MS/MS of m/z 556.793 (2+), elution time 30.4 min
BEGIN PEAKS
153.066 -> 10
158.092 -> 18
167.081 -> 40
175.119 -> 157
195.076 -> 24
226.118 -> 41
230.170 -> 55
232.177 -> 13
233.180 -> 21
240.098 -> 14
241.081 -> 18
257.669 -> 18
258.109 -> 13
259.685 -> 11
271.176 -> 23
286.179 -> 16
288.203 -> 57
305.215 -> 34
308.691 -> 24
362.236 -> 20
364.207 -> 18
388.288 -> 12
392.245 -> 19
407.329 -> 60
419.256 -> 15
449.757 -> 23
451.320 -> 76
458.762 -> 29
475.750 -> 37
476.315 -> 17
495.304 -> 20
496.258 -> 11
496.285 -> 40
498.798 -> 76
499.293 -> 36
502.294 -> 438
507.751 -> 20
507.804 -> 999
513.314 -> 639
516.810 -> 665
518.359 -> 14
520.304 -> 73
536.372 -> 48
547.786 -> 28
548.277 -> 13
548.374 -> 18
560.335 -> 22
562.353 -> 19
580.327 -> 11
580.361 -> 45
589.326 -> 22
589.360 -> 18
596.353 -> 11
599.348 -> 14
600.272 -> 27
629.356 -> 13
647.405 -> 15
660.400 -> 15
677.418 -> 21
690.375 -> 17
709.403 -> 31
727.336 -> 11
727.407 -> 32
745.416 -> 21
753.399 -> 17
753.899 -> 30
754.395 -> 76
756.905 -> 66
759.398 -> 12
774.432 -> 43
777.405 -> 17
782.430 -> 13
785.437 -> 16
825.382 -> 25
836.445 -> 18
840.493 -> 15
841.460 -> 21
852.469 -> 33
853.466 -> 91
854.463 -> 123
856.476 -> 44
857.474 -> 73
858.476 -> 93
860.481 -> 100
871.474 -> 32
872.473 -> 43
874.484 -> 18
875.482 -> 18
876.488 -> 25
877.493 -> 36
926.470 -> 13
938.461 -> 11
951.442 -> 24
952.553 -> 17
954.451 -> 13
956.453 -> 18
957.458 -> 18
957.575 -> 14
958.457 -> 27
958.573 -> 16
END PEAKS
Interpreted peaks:
* 175.119 = y1 +R
* 288.203 = y2 +I
* 513.314 = y4 +PQ
* 362.236 = b1 +[TMTpro]-G
* 419.256 = b2 +G
* 600.272 = b3 +T[Phospho]
* 825.382 = b5 +PQ
* 938.461 = b6 +I
* 158.092 = y1-NH3
* 271.176 = y2-NH3
* 495.304 = y4-H2O
* 496.285 = y4-NH3
* 596.353 = y5-H3PO4
* 502.294 = b3-H3PO4
* 599.348 = b4-H3PO4
* 727.407 = b5-H3PO4
* 840.493 = b6-H3PO4
* 507.804 = p-H3PO4^2+
* 547.786 = p-H2O^2+
* 548.277 = p-NH3^2+
* 226.118 = internal PQ
* 305.215 = intact tag
Match: [TMTpro]-GGT[Phospho]PQIR (99%)
Modifications: a TMTpro tag on the N-terminus and phosphorylation on T3 | Chemical formula: C38[13C]7H79N12[15N]2O16P | Matched intensity: 47% | Bonds covered: 5 of 6 | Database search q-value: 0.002

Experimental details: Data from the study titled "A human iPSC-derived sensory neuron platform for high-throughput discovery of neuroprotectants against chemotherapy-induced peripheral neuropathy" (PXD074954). Organism of origin: Homo sapiens. Experimental condition: run type: fraction series; extract: Fe-NTA phosphopeptide enrichment; fraction: 9. Protease: trypsin. Precursors were fragmented using HCD; instrument: Orbitrap Ascend.